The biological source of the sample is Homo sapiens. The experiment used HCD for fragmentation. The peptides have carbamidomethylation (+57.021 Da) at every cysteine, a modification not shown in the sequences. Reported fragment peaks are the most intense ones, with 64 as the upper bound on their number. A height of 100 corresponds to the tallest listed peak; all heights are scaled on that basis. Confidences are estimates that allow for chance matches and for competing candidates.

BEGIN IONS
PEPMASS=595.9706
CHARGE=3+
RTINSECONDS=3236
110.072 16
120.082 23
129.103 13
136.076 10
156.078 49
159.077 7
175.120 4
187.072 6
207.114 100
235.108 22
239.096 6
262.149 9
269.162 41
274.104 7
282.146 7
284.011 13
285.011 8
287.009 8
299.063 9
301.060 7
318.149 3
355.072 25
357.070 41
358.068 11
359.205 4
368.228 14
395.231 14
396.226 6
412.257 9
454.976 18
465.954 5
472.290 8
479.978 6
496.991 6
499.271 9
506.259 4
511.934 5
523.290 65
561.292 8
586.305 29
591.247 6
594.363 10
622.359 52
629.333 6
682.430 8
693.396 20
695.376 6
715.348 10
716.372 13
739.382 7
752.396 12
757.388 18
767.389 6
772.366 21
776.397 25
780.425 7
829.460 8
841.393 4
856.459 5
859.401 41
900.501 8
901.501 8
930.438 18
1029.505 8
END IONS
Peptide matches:
  SFPPSLQVASGESMVLH: 99%
Modified residues: none | Mass error: +7.4 ppm | Share of listed intensity explained: 65% | Protein's organism: Homo sapiens | Neutral mass: 1784.890 Da
Peaks accounted for: a2 207.114; int(PPSLQ) 523.290; int(PPSLQV) 622.359; y1 156.078; y2 269.162; y8 859.401; y5 586.305; y15²⁺ 776.397; imm. F 120.082; b2 235.108; y7 772.366; b7 757.388; y9 930.438; imm. H 110.072; y3 368.228; int(PPSL) 395.231; y6 715.348; y4 499.271; int(LQVA) 412.257; y10 1029.505; b7-H2O 739.382; int(SGE) 274.104; int(PPS) 282.146; int(AS) 159.077; b6 629.333; int(GE) 187.072; y15-H2O²⁺ 767.389; b8 856.459; y8-H2O 841.393; int(SMV) 318.149